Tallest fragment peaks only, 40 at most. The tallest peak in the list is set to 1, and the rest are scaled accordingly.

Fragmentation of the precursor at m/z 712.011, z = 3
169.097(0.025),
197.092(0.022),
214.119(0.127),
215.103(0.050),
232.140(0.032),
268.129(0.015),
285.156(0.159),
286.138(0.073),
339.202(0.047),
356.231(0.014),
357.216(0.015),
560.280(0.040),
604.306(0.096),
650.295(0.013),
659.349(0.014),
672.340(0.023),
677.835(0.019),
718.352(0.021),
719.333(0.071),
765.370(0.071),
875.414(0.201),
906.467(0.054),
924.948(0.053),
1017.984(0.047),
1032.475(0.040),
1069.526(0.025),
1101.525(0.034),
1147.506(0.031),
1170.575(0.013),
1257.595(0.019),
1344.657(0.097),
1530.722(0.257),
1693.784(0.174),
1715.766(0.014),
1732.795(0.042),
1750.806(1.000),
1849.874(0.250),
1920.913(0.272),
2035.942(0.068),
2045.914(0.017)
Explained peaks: 232.140 [y2], 604.306 [y6], 718.352 [y7], 672.340 [y13^2], 765.370 [y15^2], 875.414 [y17^2], 924.948 [y18^2], 1017.984 [y20^2], 215.103 [b2], 286.138 [b3], 1530.722 [b15], 1732.795 [y17-17], 197.092 [b2-18], 268.129 [b3-18]
Best hit: VN(deam)AVGYGESRPVADNATAEGR
Probability: 90%
Alternative assignments: -
From protein: Outer membrane porin F (oprF, P13794)
Species: Pseudomonas aeruginosa
Measured neutral mass: 2133.011 Da

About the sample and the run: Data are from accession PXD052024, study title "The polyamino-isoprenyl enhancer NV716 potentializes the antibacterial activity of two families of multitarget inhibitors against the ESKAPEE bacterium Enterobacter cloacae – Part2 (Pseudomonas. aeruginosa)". The sample derives from Pseudomonas aeruginosa BWHPSA046. The proteins underwent trypsin digestion. Acquisition was done on Q Exactive Plus. Note that fragments of known charge are reported as if singly charged.